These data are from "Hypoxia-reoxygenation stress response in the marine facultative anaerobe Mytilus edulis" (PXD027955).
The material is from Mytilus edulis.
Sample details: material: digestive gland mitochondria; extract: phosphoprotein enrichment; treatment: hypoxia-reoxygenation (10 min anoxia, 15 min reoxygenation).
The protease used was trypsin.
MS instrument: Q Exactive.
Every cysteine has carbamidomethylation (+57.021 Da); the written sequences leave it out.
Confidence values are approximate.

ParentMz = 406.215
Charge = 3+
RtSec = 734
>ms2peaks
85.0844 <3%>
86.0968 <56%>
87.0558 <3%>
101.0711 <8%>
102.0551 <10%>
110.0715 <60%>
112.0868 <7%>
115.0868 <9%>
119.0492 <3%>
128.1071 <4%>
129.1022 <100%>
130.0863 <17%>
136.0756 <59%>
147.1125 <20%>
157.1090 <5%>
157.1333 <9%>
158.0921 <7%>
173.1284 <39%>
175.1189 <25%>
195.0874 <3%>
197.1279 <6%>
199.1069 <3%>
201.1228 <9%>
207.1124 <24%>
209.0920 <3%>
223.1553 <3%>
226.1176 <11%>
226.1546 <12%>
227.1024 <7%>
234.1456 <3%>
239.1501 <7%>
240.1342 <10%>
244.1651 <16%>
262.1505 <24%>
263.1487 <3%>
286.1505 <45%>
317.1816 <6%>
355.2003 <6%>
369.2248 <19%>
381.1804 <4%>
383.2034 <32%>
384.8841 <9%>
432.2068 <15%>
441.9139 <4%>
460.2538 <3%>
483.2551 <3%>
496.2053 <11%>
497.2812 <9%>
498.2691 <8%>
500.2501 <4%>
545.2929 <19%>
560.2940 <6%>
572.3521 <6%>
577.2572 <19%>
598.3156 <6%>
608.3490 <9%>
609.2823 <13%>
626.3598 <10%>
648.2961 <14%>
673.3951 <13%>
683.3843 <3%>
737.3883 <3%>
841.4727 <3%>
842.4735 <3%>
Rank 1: REPPKIDM(+15.99)SK
Confidence: firm, 99%
Modifications: oxidation on M8
Calculated monoisotopic mass: 1215.6282 Da
Intensity explained: 42%
Observed mass: 1215.623 Da
Ions assigned: 86.0968 imm. L/I, 102.0551 imm. E, 112.0868 imm. R-NH3, 129.1022 y1-H2O, 130.0863 y1-NH3, 147.1125 y1, 234.1456 y2, 286.1505 b2, 317.1816 y3-CH4SO, 381.1804 y3, 383.2034 b3, 384.8841 precursor-CH4SO+++, 432.2068 y4-CH4SO, 496.2053 y4, 545.2929 y5-CH4SO, 608.3490 b5, 609.2823 y5, 737.3883 y6